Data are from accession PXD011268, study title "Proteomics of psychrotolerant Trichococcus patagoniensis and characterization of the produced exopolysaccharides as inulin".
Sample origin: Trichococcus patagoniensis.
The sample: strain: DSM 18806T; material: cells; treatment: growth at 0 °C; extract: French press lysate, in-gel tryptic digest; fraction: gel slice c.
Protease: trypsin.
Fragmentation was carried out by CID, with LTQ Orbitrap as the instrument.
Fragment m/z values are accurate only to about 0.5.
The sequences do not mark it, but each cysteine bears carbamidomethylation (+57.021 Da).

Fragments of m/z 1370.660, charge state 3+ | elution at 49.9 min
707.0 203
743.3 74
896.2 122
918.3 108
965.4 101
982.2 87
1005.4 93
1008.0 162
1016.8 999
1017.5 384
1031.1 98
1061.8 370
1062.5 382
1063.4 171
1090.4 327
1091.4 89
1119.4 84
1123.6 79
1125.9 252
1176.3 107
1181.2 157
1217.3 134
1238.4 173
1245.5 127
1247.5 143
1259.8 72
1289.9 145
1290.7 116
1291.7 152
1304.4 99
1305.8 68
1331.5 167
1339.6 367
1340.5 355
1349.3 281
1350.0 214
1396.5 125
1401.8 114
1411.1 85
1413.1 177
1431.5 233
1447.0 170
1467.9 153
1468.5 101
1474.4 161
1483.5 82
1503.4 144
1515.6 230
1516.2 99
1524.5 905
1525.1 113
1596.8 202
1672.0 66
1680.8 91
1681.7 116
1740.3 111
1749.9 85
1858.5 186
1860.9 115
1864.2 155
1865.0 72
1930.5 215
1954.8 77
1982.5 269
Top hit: M(ox)AHEFGNDGEITIANNEAFPADQM(ox)ALDIGPASIELFTK
P(correct): 90%
Could also be: none in contention
Modified residues: oxidation on M1 and oxidation on M24
Explained intensity: 53%
Bonds covered: 19 of 37
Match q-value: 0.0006
Source protein: Phosphoglycerate kinase (pgk, A0A2T5IN96)
Protein's organism: Trichococcus patagoniensis
Observed mass: 4108.958 Da
Order taken from the database: M1-D8, G9-E10, N16-E17, P20-A21, Q23-L26, P30-S32, I33-L35, F36-T37
Fragment matches: 1016.8 (y19++) | 1524.5 (b28++) | 1062.5 (y10+) | 1090.4 (y20++) | 1982.5 (b37++) | 1125.9 (y21++) | 1431.5 (b13+) | 1515.6 (b28-H2O++) | 1930.5 (b18+) | 1596.8 (y30++) | 1858.5 (b35++) | 1238.4 (y23-H2O++) | 1063.4 (y10+ isotope) | 1447.0 (y27++) | 1008.0 (y19-H2O++) | 1467.9 (b27++) | 1503.4 (y28++) | 1247.5 (y23++) | 1217.3 (b11+) | 1396.5 (y26++) | 1290.7 (y12+) | 918.3 (b8+) | 1304.4 (y24++) | 1005.4 (y9+) | 1680.8 (b32++) | 1749.9 (y16+) | 1123.6 (b21++)